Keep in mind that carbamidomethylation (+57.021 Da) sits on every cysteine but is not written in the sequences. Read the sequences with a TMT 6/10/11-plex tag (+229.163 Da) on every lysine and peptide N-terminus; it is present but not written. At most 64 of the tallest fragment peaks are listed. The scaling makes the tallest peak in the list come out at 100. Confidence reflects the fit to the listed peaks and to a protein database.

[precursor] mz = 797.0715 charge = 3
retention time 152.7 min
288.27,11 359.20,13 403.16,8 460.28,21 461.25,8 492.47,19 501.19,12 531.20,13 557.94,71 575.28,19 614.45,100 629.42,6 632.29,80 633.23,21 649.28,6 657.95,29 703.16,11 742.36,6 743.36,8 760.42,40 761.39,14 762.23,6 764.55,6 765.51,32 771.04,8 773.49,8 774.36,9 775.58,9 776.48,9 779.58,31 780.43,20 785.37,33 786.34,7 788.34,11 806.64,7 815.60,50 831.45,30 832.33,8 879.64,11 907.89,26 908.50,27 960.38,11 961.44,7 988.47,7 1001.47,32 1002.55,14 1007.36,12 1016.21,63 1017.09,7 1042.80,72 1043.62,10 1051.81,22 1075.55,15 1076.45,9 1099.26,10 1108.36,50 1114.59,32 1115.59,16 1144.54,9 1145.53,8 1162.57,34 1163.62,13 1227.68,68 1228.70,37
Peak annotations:
* 359.20 = y3
* 460.28 = y4
* 575.28 = y5
* 632.29 = y6
* 760.42 = y7
* 831.45 = y8
* 960.38 = y9
* 1075.55 = y10
* 1162.57 = y11
* 988.47 = y18(2+)
* 785.37 = b5
* 1001.47 = b7
* 1114.59 = b8
* 557.94 = b8(2+)
* 1227.68 = b9
* 657.95 = b10(2+)
* 815.60 = b13(2+)
* 879.64 = b14(2+)
* 907.89 = b15(2+)
* 1016.21 = b17(2+)
* 1051.81 = b18(2+)
* 1108.36 = b19(2+)
* 742.36 = y7-H2O
* 743.36 = y7-NH3
* 1144.54 = y11-H2O
* 629.42 = y12-H2O(2+)
* 771.04 = b12-H2O(2+)
* 806.64 = b13-H2O(2+)
* 1099.26 = b19-H2O(2+)
* 288.27 = y2 or y5(2+)
* 461.25 = y4 iso1
* 633.23 = y6 iso1
* 761.39 = y7 iso1
* 786.34 = b5 iso1
* 832.33 = y8 iso1
* 961.44 = y9 iso1
* 1002.55 = b7 iso1
* 1076.45 = y10 iso1
* 1115.59 = b8 iso1
* 1163.62 = y11 iso1
* 1228.70 = b9 iso1
Rank 1: IAQNESELISDEAQGDTALR
How sure: very high, 99%
PTMs: only the fixed ones; Formula: C96[13C]4H166N27[15N]O39; Monoisotopic mass: 2388.1972 Da; Explained intensity: 69%; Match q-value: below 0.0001

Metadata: organism=Rattus norvegicus. Recorded for this sample: strain: Han Wistar (RjHan:WI); time: 12 weeks on diet; diet: CDAA and CSAA animals mixed in one TMT plex. Proteolysis: trypsin. Fragmentation by CID; spectra measured on Orbitrap Fusion Lumos. Fragment tolerance: 0.5 m/z.